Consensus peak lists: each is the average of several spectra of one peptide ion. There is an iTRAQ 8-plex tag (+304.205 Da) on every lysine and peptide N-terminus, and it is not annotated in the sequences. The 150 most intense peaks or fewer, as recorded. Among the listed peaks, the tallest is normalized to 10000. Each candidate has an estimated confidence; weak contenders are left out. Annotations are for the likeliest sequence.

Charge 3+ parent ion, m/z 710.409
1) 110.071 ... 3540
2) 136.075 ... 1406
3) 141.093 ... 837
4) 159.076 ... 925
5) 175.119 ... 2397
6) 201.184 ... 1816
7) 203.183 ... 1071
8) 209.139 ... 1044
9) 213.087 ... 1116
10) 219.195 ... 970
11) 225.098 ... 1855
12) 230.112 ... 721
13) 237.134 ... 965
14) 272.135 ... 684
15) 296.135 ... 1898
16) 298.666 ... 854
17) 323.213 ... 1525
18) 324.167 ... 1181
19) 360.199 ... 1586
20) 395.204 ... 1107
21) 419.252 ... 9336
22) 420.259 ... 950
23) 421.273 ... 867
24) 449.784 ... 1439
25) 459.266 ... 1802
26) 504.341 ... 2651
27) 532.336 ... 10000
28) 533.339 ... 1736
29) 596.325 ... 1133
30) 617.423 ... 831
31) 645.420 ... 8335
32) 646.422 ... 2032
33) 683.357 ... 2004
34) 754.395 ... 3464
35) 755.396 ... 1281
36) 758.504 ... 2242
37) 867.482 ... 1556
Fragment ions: 110.071: imm(H); 159.076: int(TG); 175.119: y1+; 209.139: int(HV-CO); 225.098: int(SH); 230.112: int(TGA); 237.134: int(HV); 272.135: y2-NH3+; 296.135: int(ASH); 298.666: y5++; 324.167: int(SHV); 360.199: y3+; 395.204: int(ASHV); 419.252: b1+; 420.259: b1+ isotope; 459.266: y4+; 504.341: a2+; 532.336: b2+; 533.339: b2+ isotope; 596.325: y5+; 617.423: a3+; 645.420: b3+; 646.422: b3+ isotope; 683.357: y6+; 754.395: y7+; 755.396: y7+ isotope; 758.504: b4+; 867.482: y8+
Best match: NILITGAAGFIASHVANR
Match confidence: 99%
Molecular formula: C88[13C]7H157N28[15N]O26
Calculated monoisotopic mass: 2128.2060 Da
Matched intensity: 86%
Bonds covered: 11 of 17
Order not fixed by the main ion series: T5-F10, A16-N17

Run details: Sample source (organism): Arabidopsis thaliana. Precursors were fragmented using HCD.